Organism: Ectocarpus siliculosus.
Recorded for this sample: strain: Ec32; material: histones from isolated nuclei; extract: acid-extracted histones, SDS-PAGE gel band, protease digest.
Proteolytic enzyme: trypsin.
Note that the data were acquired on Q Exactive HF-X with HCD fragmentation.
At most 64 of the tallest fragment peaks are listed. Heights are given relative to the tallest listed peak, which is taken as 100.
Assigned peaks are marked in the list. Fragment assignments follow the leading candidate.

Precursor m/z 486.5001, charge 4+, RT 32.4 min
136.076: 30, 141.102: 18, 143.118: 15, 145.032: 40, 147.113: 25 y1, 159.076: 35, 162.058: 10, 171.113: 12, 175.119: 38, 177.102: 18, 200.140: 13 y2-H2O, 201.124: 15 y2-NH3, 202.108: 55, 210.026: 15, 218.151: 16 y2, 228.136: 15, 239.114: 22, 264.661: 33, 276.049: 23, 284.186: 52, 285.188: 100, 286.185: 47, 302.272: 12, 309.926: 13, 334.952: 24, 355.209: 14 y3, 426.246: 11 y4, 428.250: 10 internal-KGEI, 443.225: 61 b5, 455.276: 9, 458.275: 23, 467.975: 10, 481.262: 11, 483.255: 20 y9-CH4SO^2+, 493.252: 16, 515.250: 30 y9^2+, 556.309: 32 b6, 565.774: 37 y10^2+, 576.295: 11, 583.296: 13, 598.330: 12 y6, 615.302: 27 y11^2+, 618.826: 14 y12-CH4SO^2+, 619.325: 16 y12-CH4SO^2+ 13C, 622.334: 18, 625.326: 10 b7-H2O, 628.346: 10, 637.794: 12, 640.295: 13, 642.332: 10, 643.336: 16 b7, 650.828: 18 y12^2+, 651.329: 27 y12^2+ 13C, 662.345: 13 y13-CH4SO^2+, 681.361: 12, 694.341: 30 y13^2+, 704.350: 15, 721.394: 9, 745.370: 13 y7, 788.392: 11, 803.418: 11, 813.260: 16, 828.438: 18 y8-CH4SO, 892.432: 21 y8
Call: GAKGEISAVTHFM(ox)TAAHAK - 99%
Theoretical neutral mass: 1941.9731 Da | Cleavages seen: 13 of 18 | Protein's organism: Ectocarpus siliculosus | Precursor neutral mass: 1941.971 Da | Order taken from the database: G1-E5, T14-A15